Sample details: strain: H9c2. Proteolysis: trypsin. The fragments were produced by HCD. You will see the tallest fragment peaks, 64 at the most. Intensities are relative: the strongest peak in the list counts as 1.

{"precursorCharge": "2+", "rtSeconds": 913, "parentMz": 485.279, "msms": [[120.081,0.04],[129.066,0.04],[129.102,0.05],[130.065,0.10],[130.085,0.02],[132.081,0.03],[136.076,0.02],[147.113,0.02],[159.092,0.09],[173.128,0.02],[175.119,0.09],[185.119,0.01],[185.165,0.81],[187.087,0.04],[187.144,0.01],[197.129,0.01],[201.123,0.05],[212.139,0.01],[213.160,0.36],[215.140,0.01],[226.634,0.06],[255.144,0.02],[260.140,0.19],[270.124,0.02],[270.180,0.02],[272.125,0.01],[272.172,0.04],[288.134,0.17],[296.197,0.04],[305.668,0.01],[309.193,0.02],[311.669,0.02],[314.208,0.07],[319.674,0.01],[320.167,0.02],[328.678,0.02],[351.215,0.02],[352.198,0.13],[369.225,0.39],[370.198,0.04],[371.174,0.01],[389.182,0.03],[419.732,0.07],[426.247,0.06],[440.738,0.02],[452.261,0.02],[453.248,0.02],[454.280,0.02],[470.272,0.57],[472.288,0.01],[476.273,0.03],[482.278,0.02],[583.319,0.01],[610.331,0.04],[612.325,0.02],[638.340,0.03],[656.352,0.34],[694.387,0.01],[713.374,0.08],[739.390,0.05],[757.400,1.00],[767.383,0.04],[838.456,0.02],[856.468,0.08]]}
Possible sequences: {"LVTWTPPR": "50%", "IVTWTPPR": "50%"}
The sequence fits with Ile and with Leu.
Fragment ions (best match): 175.119 (y1 +R) | 272.172 (y2 +P) | 369.225 (y3 +P) | 470.272 (y4 +T) | 656.352 (y5 +W) | 328.678 (y5²⁺) | 757.400 (y6 +T) | 856.468 (y7 +V) | 213.160 (b2 +LV) | 314.208 (b3 +T) | 255.144 (y2-NH3) | 351.215 (y3-H2O) | 352.198 (y3-NH3) | 452.261 (y4-H2O) | 453.248 (y4-NH3) | 226.634 (y4-H2O²⁺) | 638.340 (y5-H2O) | 319.674 (y5-H2O²⁺) | 320.167 (y5-NH3²⁺) | 739.390 (y6-H2O) | 370.198 (y6-H2O²⁺) | 838.456 (y7-H2O) | 419.732 (y7-H2O²⁺) | 296.197 (b3-H2O) | 482.278 (b4-H2O) | 583.319 (b5-H2O) | 185.165 (a2) | 476.273 (p-H2O²⁺) | 173.128 (VT-CO internal) | 201.123 (VT internal) | 260.140 (TW-CO internal) | 270.124 (TW-H2O internal) | 288.134 (TW internal) | 371.174 (TWT-H2O internal) | 389.182 (TWT internal) | 159.092 (imm(W))